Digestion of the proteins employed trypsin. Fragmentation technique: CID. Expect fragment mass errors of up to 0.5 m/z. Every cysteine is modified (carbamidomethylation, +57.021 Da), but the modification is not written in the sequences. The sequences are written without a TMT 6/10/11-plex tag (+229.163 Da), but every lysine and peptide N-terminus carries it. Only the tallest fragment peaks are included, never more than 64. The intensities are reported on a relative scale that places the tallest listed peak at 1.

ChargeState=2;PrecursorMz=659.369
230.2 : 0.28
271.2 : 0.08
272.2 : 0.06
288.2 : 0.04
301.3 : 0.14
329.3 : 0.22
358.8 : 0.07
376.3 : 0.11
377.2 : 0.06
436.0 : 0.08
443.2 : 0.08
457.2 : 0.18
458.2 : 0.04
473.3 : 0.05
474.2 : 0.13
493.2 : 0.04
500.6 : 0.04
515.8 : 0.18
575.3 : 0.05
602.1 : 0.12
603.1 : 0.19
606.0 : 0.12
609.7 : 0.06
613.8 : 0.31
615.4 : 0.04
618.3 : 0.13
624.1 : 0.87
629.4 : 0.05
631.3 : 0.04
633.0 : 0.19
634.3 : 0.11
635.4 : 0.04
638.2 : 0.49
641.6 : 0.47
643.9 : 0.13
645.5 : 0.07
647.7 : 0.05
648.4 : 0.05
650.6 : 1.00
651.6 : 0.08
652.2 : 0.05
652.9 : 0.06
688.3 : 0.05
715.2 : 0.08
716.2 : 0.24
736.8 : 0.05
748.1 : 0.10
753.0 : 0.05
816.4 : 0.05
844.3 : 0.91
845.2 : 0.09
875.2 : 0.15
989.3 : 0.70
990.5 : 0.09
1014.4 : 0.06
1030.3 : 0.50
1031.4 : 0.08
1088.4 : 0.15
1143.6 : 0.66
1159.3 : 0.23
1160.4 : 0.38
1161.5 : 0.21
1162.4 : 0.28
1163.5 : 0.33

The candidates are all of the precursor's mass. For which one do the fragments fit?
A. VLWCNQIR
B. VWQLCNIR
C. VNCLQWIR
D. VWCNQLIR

Candidate C. Compare the matched b and y ions: 5 for A, 7 for B, 14 for C and 7 for D.

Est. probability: 0.99
Interpreted peaks: 329.3 is b1, 443.2 is b2, 457.2 is y3-NH3, 458.2 is y3-NH3 iso1, 474.2 is y3, 575.3 is a3, 602.1 is y4, 603.1 is b3, 650.6 is precursor-H2O++, 688.3 is a4, 715.2 is y5, 716.2 is b4, 816.4 is a5, 844.3 is b5, 845.2 is b5 iso1, 875.2 is y6, 989.3 is y7, 990.5 is y7 iso1, 1030.3 is b6, 1031.4 is b6 iso1, 1143.6 is b7